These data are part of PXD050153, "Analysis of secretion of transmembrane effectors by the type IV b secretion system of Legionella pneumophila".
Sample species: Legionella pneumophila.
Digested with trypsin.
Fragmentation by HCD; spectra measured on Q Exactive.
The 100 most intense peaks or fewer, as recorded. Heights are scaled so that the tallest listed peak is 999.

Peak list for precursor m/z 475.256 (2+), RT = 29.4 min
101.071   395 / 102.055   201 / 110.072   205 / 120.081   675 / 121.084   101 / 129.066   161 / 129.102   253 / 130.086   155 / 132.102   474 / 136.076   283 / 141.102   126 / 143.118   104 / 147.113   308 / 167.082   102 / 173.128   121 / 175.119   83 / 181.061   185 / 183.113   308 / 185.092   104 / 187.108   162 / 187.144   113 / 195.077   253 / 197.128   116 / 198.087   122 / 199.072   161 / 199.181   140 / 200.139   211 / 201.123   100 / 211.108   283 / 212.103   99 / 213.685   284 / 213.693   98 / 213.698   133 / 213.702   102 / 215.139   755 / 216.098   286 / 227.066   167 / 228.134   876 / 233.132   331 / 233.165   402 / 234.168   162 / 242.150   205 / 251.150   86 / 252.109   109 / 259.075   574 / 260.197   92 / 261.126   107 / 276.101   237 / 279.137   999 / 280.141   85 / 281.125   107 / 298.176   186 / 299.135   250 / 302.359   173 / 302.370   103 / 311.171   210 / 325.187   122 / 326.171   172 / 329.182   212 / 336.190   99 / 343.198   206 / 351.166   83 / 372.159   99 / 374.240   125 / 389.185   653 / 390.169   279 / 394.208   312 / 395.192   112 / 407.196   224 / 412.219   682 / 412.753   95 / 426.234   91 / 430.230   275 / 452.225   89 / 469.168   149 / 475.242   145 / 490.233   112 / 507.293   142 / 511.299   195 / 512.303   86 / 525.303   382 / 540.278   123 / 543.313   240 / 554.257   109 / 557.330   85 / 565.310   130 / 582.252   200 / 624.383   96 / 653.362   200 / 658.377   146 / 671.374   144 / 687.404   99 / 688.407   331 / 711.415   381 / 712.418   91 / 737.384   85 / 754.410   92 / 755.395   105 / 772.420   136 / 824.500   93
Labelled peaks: 132.102 = y1 +L, 279.137 = y2 +M[Oxidation], 407.196 = y3 +Q, 228.134 = b2 +IN, 329.182 = b3 +T, 430.230 = b4 +T, 543.313 = b5 +I, 671.374 = b6 +Q, 215.139 = y2-64, 261.126 = y2-18, 343.198 = y3-64, 389.185 = y3-18, 390.169 = y3-17, 557.330 = y5-64, 658.377 = y6-64, 772.420 = y7-64, 211.108 = b2-17, 311.171 = b3-18, 412.219 = b4-18, 525.303 = b5-18, 653.362 = b6-18, 754.410 = b7-64, 200.139 = a2, 490.233 = internal TIQM[Oxidation], 101.071 = immonium Q, 280.141 = y2 13C
Assignment: INTTIQM[Oxidation]L - 0.99
Modified residues: oxidation on M7
Molecular formula: C40H72N10O14S
Cleavages seen: 6 of 7
Precursor neutral mass: 948.497 Da
Cleavage: one end was not made by the enzyme